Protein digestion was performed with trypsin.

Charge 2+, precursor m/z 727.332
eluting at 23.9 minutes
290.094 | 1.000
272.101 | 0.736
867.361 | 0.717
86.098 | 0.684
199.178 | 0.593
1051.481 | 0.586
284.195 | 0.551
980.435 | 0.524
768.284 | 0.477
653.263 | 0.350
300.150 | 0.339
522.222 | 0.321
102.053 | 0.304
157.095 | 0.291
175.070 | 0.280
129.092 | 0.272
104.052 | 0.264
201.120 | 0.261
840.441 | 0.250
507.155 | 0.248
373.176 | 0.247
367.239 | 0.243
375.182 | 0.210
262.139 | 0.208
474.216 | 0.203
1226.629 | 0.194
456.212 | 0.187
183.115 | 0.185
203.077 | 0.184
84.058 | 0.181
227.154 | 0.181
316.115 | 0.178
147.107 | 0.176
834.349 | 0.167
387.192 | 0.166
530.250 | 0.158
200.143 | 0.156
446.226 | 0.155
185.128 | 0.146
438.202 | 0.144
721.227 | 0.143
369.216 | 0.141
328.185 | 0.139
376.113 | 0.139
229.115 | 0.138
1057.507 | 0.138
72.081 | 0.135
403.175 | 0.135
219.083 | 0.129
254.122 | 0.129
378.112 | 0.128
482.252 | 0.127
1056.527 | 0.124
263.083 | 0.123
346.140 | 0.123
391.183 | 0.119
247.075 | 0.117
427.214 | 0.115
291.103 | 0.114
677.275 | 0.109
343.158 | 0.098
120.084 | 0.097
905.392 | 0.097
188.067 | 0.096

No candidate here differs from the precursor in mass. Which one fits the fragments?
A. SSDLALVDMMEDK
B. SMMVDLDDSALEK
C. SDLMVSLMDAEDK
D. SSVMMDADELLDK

Candidate A: SSDLALVDMMEDK.

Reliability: 99%
What each peak is: immonium V (72.081), immonium L/I (86.098), immonium E (102.053), immonium M (104.052), b(2) (175.070), int LA (185.128), int DL-CO (201.120), int DM-CO (219.083), int DL (229.115), int DM (247.075), y(2) (262.139), int MM (263.083), int ALV (284.195), b(3) (290.094), b(3) 13C (291.103), int DLA (300.150), int LVD (328.185), int VDM (346.140), y(3)-H2O (373.176), a(4) (375.182), int MED (376.113), int DMM (378.112), y(3) (391.183), b(4) (403.175), a(5) (446.226), b(5)-H2O (456.212), b(5) (474.216), int DMME (507.155), y(4) (522.222), y(5) (653.263), y(6) (768.284), y(7) (867.361), y(8) (980.435), y(9) (1051.481)